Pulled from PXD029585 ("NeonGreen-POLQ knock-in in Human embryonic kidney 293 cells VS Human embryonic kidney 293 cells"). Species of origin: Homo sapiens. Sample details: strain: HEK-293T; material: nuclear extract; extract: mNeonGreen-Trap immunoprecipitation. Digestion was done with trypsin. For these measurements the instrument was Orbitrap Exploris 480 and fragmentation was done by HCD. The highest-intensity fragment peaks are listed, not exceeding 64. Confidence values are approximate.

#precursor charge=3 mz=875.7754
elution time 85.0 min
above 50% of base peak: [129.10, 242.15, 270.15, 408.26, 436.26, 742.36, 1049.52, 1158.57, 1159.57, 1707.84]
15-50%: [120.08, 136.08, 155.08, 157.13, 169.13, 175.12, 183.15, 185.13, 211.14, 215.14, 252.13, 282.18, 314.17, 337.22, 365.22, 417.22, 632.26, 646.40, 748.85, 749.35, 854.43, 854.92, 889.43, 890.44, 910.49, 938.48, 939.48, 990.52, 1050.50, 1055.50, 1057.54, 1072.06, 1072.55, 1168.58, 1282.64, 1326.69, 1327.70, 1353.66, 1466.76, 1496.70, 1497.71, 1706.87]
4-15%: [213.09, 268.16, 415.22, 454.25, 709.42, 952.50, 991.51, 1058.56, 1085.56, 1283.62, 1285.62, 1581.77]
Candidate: LAELTPGFSGADIANICNEAALHAAR
Probability correct: 99%
Molecular formula: C113H181N33O37S | Matched intensity: 28% | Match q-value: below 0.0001 | From protein: Mitochondrial inner membrane m-AAA protease component paraplegin (SPG7, Q9UQ90) | Organism: Homo sapiens | Measured neutral mass: 2624.304 Da | Residues the ladder does not order: L1-A2, L4-T5, P6-A11, N18-E19, A20-L22, H23-A25
Annotation:
120.08,imm. F
157.13,a2
175.12,y1
185.13,b2
314.17,b3
415.22,internal-AELT
454.25,y4
709.42,y7
890.44,y18-17(2+)
952.50,y9
1049.52,y21(2+)
1055.50,y10
1159.57,b12
1168.58,y11
1282.64,y12
1353.66,y13
1466.76,y14
1581.77,y15